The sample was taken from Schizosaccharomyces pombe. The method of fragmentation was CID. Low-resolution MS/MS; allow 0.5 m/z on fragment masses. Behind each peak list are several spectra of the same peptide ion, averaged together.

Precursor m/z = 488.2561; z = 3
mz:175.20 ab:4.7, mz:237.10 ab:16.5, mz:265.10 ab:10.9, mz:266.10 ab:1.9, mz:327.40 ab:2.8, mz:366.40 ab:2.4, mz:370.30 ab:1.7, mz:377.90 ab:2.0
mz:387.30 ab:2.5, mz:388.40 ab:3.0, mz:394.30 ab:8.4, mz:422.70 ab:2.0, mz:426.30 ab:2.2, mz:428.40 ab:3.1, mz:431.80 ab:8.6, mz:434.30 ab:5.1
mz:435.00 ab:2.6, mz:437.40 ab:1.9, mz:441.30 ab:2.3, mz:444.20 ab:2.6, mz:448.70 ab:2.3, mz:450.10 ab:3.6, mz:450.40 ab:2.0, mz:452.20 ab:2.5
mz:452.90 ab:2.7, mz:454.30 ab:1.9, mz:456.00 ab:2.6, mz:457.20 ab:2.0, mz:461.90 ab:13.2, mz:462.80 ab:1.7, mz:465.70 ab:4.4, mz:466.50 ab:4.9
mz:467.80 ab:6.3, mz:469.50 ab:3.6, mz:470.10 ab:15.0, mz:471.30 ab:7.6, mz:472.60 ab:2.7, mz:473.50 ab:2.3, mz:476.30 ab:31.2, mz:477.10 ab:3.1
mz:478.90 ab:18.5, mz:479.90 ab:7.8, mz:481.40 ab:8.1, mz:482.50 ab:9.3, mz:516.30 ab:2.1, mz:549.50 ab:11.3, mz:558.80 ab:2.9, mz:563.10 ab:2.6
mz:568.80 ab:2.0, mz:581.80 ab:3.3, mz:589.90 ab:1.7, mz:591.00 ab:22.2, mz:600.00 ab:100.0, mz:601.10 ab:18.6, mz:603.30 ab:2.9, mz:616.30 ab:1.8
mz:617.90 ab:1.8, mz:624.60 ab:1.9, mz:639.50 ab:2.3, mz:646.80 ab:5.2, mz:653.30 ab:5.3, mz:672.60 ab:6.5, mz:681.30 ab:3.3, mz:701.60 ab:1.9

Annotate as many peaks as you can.
- y(10)++, 600.00
- y(10)-H2O++, 591.00
- a(2)+, 237.10
- y(9)++, 549.50
- b(2)+, 265.10
- parent-H2O+++, 482.50
- y(5)+, 653.30
- y(1)+, 175.20
- y(3)+, 387.30
- y(4)+, 516.30

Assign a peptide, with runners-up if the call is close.
* TYTTELTHEIVR (99%)

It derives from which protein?
Protein MTO1 homolog, mitochondrial (mto1, O13670), residues 263 to 274.

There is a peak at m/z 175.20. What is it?
m/z 175.20 corresponds to y(1)+, i.e. the last residue (R), charge 1+.

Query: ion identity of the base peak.
That peak, m/z 600.00, is y(10)++: the last 10 residues (TTELTHEIVR), charge 2+.

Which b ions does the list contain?
b2.